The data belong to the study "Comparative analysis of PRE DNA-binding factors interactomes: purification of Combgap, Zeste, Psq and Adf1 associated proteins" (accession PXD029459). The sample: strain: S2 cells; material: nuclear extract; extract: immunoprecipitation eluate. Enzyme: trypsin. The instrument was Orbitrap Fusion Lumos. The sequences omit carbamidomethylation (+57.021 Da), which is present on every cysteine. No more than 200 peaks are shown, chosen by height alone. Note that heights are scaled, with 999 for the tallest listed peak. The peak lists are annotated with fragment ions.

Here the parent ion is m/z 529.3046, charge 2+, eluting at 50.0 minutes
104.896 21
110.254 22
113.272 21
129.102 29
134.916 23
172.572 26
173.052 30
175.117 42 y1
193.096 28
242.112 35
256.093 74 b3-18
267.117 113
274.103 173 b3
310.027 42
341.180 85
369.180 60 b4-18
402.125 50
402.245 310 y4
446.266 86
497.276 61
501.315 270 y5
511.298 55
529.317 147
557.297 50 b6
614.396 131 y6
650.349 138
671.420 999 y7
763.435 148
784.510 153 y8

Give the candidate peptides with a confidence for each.
GDTLGLVGLGR, 99%

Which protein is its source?
C-terminal-binding protein (CtBP, O46036), residues 174 to 184.